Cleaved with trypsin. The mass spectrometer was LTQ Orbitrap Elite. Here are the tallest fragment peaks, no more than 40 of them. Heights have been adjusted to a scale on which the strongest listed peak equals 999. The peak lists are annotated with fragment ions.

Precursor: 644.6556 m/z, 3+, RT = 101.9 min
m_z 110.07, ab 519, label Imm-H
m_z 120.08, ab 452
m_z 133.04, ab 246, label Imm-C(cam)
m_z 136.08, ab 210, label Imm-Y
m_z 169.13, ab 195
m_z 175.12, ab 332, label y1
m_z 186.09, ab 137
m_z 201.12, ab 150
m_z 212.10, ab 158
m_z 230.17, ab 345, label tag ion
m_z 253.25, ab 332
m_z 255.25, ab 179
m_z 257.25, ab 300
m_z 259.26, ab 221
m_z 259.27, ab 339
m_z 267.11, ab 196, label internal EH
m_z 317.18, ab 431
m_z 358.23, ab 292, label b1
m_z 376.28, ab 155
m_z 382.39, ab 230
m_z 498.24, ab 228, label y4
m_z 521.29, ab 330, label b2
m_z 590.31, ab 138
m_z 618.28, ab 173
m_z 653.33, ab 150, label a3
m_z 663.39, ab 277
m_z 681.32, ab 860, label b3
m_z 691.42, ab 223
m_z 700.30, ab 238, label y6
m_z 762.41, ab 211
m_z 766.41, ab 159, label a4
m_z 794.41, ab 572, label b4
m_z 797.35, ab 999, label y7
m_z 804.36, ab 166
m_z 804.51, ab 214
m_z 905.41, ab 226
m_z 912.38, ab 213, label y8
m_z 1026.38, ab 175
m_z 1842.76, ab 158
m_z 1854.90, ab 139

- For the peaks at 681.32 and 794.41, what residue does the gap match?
  They sit 113.09 apart, and that matches leucine or isoleucine (L/I) (residue mass 113.08).

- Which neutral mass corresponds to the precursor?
  First m/z − 1.00728, then × 3: 1930.945 Da.

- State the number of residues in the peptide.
  Number of residues: 14.

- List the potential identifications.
  [+229.1629]-QYC[+57.0215]IILDPSDEHGR - 99%